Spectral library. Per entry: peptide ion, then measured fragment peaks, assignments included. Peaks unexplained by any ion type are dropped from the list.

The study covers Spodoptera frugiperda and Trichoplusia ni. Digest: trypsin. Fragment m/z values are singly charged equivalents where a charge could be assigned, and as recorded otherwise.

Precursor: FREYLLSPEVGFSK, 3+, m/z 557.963
(120.081 2) <immonium F>; (129.102 5) <y1-H2O>; (136.076 2) <immonium Y>; (147.113 4) <y1>
(185.092 2) <SP internal>; (199.108 5) <PE-CO internal>; (201.123 2) <LS internal>; (227.103 9) <PE internal>
(234.145 5) <y2>; (296.125 12) <SPE-H2O internal>; (314.135 4) <SPE internal>; (326.172 1) <PEV internal>
(381.216 4) <y3>; (425.720 4) <y8++>; (438.235 16) <y4>; (537.304 19) <y5>
(596.284 14) <b4>; (617.298 2) <PEVGFS internal>; (666.349 17) <y6>; (681.372 21) <a5>
(709.368 50) <b5>; (763.398 100) <y7>; (794.460 16) <a6>; (822.451 30) <b6>
(850.435 21) <y8>; (881.495 8) <a7>; (891.477 9) <b7-H2O>; (909.485 14) <b7>
(963.517 2) <y9>
Conf.: confident, 99%

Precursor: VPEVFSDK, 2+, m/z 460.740
(120.081 3) <immonium F>; (129.102 5) <y1-H2O>; (130.086 3) <y1-NH3>; (147.113 6) <y1>
(169.133 4) <a2>; (197.128 3) <b2>; (199.108 8) <PE-CO internal>; (227.103 13) <PE internal>
(229.119 1) <EV internal>; (262.141 3) <y2>; (326.172 8) <b3>; (349.172 8) <y3>
(473.240 2) <PEVF internal>; (496.241 13) <y4>; (595.309 23) <y5>; (706.341 3) <y6-H2O>
(724.352 31) <y6>; (803.398 5) <y7-H2O>; (821.404 100) <y7>
Conf.: confident, 99%

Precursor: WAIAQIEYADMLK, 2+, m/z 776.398
(129.102 4) <y1-H2O>; (130.086 1) <y1-NH3>; (136.075 5) <immonium Y>; (147.113 7) <y1>
(157.133 5) <AI-CO internal>; (159.092 24) <immonium W>; (185.128 5) <AI internal>; (200.103 7) <AQ internal>
(230.129 33) <a2>; (258.124 100) <b2>; (260.198 3) <y2>; (313.188 10) <IAQ internal>
(318.112 3) <ADM internal>; (350.133 3) <YAD internal>; (371.208 19) <b3>; (384.228 2) <AIAQ internal>
(391.238 8) <y3>; (479.180 2) <EYAD internal>; (506.266 9) <y4>; (553.282 3) <b5-NH3>
(577.299 15) <y5>; (740.364 27) <y6>; (851.393 6) <y7-H2O>; (869.409 37) <y7>
(982.490 45) <y8>; (1093.529 20) <y9-NH3>; (1110.546 27) <y9>; (1181.590 79) <y10>
(1294.672 35) <y11>; (1365.712 18) <y12>
Conf.: confident, 99%

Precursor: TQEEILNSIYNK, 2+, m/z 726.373
(129.102 12) <y1-H2O>; (136.076 7) <immonium Y>; (147.113 8) <y1>; (202.082 4) <NS internal>
(202.118 7) <a2>; (212.103 10) <b2-H2O>; (213.086 6) <b2-NH3>; (228.134 4) <LN internal>
(230.114 78) <b2>; (241.082 6) <EE-H2O internal>; (244.128 6) <y2-NH3>; (258.110 5) <QE internal>
(259.092 10) <EE internal>; (261.156 25) <y2>; (278.113 5) <YN internal>; (297.156 9) <LNS-H2O internal>
(315.167 17) <LNS internal>; (341.146 4) <b3-H2O>; (342.130 8) <b3-NH3>; (354.167 4) <EEI-H2O internal>
(359.157 21) <b3>; (372.179 11) <EEI internal>; (387.151 4) <QEE internal>; (407.194 6) <y3-NH3>
(424.219 49) <y3>; (428.250 4) <ILNS internal>; (470.187 4) <b4-H2O>; (471.174 8) <b4-NH3>
(478.230 4) <NSIY internal>; (488.199 23) <b4>; (537.304 14) <y4>; (583.271 3) <b5-H2O>
(601.281 7) <b5>; (624.336 25) <y5>; (721.353 8) <y6-NH3>; (738.379 47) <y6>
(834.443 4) <y7-NH3>; (851.463 78) <y7>; (947.524 4) <y8-NH3>; (964.548 38) <y8>
(1076.573 4) <y9-NH3>; (1093.590 45) <y9>; (1204.623 6) <y10-H2O>; (1205.611 12) <y10-NH3>
(1222.632 100) <y10>; (1332.683 8) <y11-H2O>; (1333.655 5) <y11-NH3>
Conf.: confident, 99%

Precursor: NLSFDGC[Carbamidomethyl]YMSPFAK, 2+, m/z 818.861
(120.081 15) <immonium F>; (200.139 89) <a2>; (228.134 61) <b2>; (315.169 13) <b3>
(462.272 100) <y4>; (549.302 44) <y5>; (680.340 15) <y6>; (1060.462 29) <y9>
(1175.486 65) <y10>
Conf.: confident, 99%

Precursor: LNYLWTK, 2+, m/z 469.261
(129.103 9) <y1-H2O>; (130.087 7) <y1-NH3>; (136.076 11) <immonium Y>; (147.113 23) <y1>
(159.092 32) <immonium W>; (200.140 14) <a2>; (211.108 28) <b2-NH3>; (228.135 46) <b2>
(230.150 10) <y2-H2O>; (248.161 53) <y2>; (249.161 12) <YL-CO internal>; (250.119 9) <NY-CO internal>
(272.176 3) <LW-CO internal>; (277.155 12) <YL internal>; (278.114 19) <NY internal>; (288.135 11) <WT internal>
(300.172 8) <LW internal>; (363.204 2) <a3>; (373.187 2) <b3-H2O>; (374.171 7) <b3-NH3>
(391.198 41) <b3>; (401.221 4) <LWT internal>; (416.230 5) <y3-H2O>; (417.212 10) <y3-NH3>
(434.240 100) <y3>; (463.235 8) <YLW internal>; (529.313 3) <y4-H2O>; (547.325 43) <y4>
(564.285 5) <YLWT internal>; (577.275 8) <NYLW internal>; (692.381 4) <y5-H2O>; (710.388 97) <y5>
(806.419 3) <y6-H2O>; (807.405 50) <y6-NH3>; (824.431 94) <y6>
Conf.: confident, 99%